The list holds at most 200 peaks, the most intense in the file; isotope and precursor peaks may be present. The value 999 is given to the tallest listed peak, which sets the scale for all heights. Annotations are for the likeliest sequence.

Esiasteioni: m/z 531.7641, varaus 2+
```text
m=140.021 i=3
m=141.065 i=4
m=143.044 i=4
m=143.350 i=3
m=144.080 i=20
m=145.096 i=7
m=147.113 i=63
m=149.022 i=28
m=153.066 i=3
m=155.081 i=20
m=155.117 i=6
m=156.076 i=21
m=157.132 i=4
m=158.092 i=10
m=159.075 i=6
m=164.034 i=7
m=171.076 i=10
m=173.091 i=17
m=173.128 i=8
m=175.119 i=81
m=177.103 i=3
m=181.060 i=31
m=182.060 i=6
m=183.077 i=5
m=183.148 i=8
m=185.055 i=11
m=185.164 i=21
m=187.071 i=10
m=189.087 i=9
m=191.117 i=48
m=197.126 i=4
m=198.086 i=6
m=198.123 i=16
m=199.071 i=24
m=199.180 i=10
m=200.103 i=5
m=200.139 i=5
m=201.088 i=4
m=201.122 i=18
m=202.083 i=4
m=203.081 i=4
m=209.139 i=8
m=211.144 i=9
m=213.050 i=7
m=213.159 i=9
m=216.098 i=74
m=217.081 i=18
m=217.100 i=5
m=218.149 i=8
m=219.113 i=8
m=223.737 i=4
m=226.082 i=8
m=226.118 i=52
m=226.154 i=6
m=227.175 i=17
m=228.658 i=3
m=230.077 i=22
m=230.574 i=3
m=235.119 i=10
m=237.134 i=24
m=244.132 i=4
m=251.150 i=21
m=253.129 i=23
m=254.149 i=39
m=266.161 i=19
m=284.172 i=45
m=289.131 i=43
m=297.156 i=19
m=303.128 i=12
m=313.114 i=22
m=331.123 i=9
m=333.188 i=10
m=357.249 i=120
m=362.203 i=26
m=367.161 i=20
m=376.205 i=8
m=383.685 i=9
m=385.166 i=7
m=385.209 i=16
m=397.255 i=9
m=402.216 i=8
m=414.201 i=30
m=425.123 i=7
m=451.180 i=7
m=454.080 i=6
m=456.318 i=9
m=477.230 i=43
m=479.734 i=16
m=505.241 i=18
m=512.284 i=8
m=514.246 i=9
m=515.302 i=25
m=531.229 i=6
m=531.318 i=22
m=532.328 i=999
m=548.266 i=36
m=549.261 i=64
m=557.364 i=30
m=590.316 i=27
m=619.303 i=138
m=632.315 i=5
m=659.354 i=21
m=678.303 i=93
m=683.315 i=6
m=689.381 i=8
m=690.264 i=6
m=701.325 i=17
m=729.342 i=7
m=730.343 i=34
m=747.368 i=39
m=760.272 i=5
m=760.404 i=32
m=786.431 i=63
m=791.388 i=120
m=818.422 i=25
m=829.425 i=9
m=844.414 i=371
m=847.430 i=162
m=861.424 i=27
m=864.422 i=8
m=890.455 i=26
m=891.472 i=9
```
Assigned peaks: 147.113 y1, 198.086 b2-H2O, 199.071 b2-NH3, 216.098 b2, 217.100 b2 13C, 266.161 y2-H2O, 284.172 y2, 303.128 b3, 397.255 y3, 479.734 y8-NH3 2+, 512.284 y4, 659.354 y5, 760.404 y6, 829.425 y7-H2O, 847.430 y7
Leading candidate: SQSTFDIHK
Reliability: secure, 99%
Precursor mass error: -0.5 ppm
Share of listed intensity explained: 13%
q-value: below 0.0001
Species: Homo sapiens
Observed mass: 1061.514 Da
Stretches of unproven order: S1-Q2

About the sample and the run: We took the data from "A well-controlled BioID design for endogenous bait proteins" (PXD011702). The sample was sourced from Homo sapiens. Conditions of this sample: strain: HCT116; material: cells; treatment: doxorubicin and biotin; dose: doxorubicin 1 µM; biotin 50 µM; time: 24 h; medium: McCoy's 5A with dialyzed FBS; extract: streptavidin enrichment of biotinylated proteins. The enzyme used for digestion was trypsin. Spectrometer: Q Exactive. Fragments with a clear isotope pattern were recalculated as singly charged ions.